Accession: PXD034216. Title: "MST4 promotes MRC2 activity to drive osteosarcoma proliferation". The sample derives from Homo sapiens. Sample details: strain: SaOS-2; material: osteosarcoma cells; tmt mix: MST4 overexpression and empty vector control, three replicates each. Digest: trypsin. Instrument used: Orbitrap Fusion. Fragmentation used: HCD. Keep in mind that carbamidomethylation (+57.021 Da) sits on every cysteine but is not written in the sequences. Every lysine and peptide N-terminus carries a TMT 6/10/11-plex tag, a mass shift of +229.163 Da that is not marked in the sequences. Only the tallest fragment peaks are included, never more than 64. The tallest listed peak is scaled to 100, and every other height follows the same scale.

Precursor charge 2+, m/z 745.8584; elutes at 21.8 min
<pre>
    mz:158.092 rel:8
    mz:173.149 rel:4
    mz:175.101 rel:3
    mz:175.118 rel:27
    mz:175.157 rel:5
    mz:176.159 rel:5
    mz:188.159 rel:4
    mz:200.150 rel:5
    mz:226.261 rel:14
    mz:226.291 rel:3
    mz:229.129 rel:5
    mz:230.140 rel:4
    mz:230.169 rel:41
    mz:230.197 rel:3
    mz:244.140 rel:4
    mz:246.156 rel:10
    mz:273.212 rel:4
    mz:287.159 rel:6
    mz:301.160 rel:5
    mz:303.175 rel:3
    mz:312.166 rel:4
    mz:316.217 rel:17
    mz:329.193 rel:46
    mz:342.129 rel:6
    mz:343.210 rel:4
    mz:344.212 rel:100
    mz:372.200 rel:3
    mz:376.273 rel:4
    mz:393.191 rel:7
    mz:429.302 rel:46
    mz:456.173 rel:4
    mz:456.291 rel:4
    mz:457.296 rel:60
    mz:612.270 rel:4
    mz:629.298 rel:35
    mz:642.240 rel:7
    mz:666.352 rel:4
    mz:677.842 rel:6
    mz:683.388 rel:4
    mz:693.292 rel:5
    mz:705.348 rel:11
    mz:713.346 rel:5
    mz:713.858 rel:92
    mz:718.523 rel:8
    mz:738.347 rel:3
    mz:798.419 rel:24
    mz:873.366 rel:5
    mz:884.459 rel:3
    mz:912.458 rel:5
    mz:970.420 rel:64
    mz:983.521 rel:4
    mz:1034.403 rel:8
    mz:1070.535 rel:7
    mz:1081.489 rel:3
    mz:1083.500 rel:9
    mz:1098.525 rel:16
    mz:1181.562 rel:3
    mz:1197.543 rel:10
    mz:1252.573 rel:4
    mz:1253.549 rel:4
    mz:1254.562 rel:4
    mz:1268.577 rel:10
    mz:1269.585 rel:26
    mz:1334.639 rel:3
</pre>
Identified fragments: 175.118 = y1, 246.156 = y2, 393.191 = y3, 693.292 = y6, 344.212 = b1, 457.296 = b2, 683.388 = b4, 798.419 = b5, 912.458 = b6, 1098.525 = b8, 158.092 = y1-NH3, 229.129 = y2-NH3, 329.193 = y3-CH4SO, 629.298 = y6-CH4SO, 873.366 = y8-CH4SO, 970.420 = y9-CH4SO, 1083.500 = y10-CH4SO, 1081.489 = b8-NH3, 1181.562 = b9-CH4SO, 316.217 = a1, 429.302 = a2, 884.459 = a6, 1070.535 = a8, 713.858 = precursor-CH4SO(2+), 342.129 = internal PED, 456.173 = internal PEDN, 230.169 = tag ion
Sequences that fit:
* NIPEDNADM(+15.99)AR (almost certain, 99%)
Modifications: oxidation on M9
Bonds covered: 8 of 10
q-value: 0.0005
Protein: Bifunctional purine biosynthesis protein ATIC (ATIC, P31939)
Residues: 80-90
Protein's organism: Homo sapiens
Measured neutral mass: 1489.702 Da
Residues the ladder does not order: P3-E4, A7-D8